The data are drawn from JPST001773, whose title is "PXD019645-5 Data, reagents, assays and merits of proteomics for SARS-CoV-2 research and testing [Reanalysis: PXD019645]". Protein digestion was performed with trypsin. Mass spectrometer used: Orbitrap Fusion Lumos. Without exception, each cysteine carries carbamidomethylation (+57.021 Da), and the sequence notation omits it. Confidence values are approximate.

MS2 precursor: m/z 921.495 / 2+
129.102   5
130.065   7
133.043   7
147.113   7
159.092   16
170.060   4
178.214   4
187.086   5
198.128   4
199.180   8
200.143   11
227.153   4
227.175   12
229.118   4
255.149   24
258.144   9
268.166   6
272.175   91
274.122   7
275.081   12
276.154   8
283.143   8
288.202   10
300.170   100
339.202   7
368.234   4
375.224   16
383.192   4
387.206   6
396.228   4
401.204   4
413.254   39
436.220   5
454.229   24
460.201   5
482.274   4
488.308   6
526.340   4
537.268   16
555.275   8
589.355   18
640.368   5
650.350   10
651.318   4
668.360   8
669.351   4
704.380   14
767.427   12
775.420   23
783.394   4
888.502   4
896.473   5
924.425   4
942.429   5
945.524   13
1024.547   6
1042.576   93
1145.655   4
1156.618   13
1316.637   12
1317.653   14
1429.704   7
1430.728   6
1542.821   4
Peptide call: WLLLCNPGLADTIVEK [very high]
Mods: only the fixed ones
Formula: C84H136N20O24S
Measured neutral mass: 1840.975 Da
Order not shown by the fragments: W1-L2
Marked peaks:
ion	m/z
y(1)-H2O+	129.102
C(cam) immonium	133.043
y(1)+	147.113
W immonium	159.092
int. LL-CO	199.180
int. LL	227.175
int. VE	229.118
y(2)-H2O+	258.144
int. PGL	268.166
a(2)+	272.175
int. LC	274.122
int. CN	275.081
y(2)+	276.154
b(2)+	300.170
int. PGLA	339.202
y(3)+	375.224
int. LLC	387.206
int. LADT	401.204
b(3)+	413.254
int. PGLAD	454.229
y(4)+	488.308
b(4)+	526.340
int. PGLADT	555.275
y(5)+	589.355
b(5)-H2O+	668.360
y(6)+	704.380
y(7)+	775.420
y(8)+	888.502
y(9)+	945.524
y(10)+	1042.576
y(11)+	1156.618
y(14)+	1542.821